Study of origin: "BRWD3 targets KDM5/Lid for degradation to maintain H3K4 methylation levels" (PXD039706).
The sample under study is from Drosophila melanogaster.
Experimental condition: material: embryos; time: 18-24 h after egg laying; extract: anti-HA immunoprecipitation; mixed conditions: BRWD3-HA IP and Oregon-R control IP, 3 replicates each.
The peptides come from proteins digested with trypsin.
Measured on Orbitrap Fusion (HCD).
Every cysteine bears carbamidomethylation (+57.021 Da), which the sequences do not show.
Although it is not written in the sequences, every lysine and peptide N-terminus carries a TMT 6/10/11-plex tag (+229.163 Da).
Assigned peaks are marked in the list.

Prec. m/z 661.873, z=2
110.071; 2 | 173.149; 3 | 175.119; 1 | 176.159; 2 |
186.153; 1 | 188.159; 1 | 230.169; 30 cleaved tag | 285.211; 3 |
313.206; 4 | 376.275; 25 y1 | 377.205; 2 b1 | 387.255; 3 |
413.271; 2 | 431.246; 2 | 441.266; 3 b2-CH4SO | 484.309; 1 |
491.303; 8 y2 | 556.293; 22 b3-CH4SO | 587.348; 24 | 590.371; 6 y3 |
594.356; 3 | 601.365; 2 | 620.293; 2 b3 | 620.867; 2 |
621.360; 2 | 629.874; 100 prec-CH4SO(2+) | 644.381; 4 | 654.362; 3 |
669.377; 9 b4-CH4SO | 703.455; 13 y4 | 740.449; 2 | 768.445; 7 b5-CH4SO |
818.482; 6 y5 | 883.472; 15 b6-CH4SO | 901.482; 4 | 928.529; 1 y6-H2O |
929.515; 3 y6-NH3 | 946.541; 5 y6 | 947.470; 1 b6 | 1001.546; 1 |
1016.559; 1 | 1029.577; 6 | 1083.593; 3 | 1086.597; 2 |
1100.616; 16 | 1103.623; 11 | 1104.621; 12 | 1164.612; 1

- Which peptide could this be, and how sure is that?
  1. M[Oxidation]QDLVDK (confidence 99%)

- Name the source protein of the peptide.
  Myosin heavy chain, muscle (Mhc, P05661), residues 1863 to 1869 (shared; other genes: 1).

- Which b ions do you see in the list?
  b1, b3 and b6.

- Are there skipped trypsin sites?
  Zero.